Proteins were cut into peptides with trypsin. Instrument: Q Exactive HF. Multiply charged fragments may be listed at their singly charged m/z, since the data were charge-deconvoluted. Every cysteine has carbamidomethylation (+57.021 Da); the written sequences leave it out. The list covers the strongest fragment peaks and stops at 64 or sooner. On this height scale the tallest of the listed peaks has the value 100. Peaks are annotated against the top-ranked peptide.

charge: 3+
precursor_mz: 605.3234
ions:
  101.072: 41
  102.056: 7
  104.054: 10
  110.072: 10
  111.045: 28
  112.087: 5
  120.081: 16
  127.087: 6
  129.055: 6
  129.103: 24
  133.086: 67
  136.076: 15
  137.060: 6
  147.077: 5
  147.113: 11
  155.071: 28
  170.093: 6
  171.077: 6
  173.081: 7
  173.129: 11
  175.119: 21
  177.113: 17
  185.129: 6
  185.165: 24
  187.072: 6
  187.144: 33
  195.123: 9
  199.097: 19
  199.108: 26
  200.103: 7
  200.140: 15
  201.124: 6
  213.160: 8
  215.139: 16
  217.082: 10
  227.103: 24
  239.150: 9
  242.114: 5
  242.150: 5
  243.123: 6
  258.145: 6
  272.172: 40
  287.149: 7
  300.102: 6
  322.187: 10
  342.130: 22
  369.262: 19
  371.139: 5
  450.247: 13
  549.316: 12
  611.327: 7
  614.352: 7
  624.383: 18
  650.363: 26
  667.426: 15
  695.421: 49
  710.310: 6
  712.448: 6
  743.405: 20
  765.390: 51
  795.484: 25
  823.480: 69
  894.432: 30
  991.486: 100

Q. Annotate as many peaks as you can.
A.
y1 +R	175.119
y2 +F	322.187
y3 +Q	450.247
y4 +V	549.316
y5 +T	650.363
y6 +D	765.390
y7 +E	894.432
y8 +P	991.486
b2 +LV	213.160
b3 +R	369.262
b6 +PGT	624.383
b7 +A	695.421
b8 +Q	823.480
a2	185.165
a7	667.426
a8	795.484
int. TV-CO	173.129
int. PE-CO	199.108
int. AQ	200.103
int. TV	201.124
int. DT	217.082
int. PE	227.103
int. PED	342.130
imm Q	101.072
imm E	102.056
imm R-NH3	112.087
imm F	120.081

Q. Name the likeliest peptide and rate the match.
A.
1. LVRPGTAQPEDTVQFR 99%

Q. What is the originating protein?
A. Large ribosomal subunit protein uL23m (Mrpl23, O35972), residues 28 to 43.

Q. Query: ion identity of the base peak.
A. That's y8 at m/z 991.486, in other words the last 8 residues (PEDTVQFR), charge 1+.

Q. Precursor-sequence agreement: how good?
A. By calculation the m/z is 605.3234, which means an error of +0.1 ppm.

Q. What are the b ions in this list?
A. b2, b3, b6, b7 and b8.